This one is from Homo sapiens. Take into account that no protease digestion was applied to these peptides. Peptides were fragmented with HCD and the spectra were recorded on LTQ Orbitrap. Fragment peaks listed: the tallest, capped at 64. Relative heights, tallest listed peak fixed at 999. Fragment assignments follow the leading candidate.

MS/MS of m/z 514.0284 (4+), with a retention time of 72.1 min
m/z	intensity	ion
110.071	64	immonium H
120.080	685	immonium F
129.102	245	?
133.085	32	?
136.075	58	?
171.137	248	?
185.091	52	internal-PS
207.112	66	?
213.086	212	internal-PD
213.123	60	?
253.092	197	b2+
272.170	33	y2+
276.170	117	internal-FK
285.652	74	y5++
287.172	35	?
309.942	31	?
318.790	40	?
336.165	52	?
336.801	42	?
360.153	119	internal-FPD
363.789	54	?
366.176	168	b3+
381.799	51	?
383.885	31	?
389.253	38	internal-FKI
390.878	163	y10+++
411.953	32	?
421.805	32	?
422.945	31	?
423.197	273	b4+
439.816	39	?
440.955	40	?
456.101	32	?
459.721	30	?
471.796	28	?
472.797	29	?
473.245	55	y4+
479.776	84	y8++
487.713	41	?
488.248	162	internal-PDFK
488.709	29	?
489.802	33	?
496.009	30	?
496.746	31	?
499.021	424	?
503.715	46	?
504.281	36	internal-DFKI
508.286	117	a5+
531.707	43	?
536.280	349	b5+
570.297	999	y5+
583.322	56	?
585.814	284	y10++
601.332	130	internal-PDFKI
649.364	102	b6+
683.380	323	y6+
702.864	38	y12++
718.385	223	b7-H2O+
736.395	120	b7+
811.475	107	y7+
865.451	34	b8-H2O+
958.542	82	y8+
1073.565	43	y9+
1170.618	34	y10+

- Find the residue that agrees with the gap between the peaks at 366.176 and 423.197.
  The observed gap, 57.021, agrees with the residue mass of glycine (G), 57.021.

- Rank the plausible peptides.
  DHIGIISFPDFKIPSNPR
Estimated confidence: 99%